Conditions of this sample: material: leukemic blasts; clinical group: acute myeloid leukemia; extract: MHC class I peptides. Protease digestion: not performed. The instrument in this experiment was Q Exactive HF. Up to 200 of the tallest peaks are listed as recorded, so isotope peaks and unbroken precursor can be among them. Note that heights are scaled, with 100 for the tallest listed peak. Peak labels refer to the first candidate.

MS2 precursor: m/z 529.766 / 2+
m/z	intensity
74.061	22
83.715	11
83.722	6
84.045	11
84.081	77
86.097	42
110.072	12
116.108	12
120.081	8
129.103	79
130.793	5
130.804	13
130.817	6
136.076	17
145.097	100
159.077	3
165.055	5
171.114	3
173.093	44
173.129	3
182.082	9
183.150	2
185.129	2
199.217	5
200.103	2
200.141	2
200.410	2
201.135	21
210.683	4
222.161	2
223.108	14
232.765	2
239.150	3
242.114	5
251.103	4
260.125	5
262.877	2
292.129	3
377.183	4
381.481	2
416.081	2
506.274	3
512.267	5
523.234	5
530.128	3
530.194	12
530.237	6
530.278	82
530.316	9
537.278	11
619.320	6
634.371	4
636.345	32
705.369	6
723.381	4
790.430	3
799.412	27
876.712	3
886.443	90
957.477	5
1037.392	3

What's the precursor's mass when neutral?
1057.517 Da, obtained as 2 × (m/z − 1.00728).

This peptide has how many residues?
9 residues.

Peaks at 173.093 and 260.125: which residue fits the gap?
The gap amounts to 87.032; the matching residue is serine (S) at residue mass 87.032.

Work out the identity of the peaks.
182.08: y_1 +Y, 537.28: y_4 +RAQ, 636.35: y_5 +V, 799.41: y_6 +Y, 886.44: y_7 +S, 957.48: y_8 +A, 173.09: b_2 +TA, 260.13: b_3 +S, 292.13: y_2-H2O, 619.32: y_5-NH3, 242.11: b_3-H2O, 74.06: a_1, 145.10: a_2, 159.08: internal AS, 200.10: internal AQ, 223.11: internal SY-CO, 251.10: internal SY, 506.27: internal SYVR, 84.05: imm(Q-NH3), 136.08: imm(Y)

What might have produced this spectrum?
- TASYVRAQY (prob. 99%)